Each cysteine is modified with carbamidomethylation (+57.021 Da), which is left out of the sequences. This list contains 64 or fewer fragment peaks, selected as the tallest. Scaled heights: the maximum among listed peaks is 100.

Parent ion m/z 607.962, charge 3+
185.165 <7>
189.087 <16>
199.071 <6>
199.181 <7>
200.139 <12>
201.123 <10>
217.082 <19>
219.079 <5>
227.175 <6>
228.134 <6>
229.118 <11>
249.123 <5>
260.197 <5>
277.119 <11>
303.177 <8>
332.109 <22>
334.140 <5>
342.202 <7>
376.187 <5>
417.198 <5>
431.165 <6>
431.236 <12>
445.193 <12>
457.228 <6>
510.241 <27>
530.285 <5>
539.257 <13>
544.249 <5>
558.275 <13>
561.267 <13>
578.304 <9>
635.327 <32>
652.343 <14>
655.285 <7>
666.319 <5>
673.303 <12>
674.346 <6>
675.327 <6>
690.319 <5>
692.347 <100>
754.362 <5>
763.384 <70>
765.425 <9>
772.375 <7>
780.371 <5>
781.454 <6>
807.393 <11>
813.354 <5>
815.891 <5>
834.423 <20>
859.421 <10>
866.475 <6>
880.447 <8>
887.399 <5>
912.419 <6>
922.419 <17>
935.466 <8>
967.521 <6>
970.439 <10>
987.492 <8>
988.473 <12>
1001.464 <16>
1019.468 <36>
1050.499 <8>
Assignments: 692.347 [y6+], 763.384 [y7+], 635.327 [y5+], 332.109 [b3+], 834.423 [y8+], 217.082 [b2+], 189.087 [a2+], 558.275 [b5+], 431.236 [y3+], 445.193 [b4+], 673.303 [b6+], 229.118 [internal DL], 970.439 [b9-H2O+], 201.123 [internal DL-CO], 578.304 [y4+], 303.177 [y2+], 1050.499 [y10+], 935.466 [y9+], 772.375 [b7+], 199.181 [internal LL-CO], 342.202 [internal DLL], 199.071 [b2-H2O+], 227.175 [internal LL], 457.228 [internal DLLD], 887.399 [b8+], 417.198 [a4+], 754.362 [b7-H2O+], 530.285 [a5+]
ID: SEDLLDVDTAAGGFQQR
Confidence: near certain
Theoretical neutral mass: 1820.8541 Da
Species: Homo sapiens
Order taken from the database: S1-E2, Q16-R17

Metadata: The sample under study is from Homo sapiens. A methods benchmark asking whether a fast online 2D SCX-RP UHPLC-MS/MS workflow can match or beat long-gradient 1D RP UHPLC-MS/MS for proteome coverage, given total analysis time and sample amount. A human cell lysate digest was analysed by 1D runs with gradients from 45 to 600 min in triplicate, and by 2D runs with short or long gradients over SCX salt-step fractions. Sample details: run type: fraction series; material: cell lysate tryptic digest; method: 2D SCX-RP UHPLC-MS/MS, long gradients; fraction: SCX 10 mM salt step. Digestion: trypsin. The spectra were recorded with HCD fragmentation.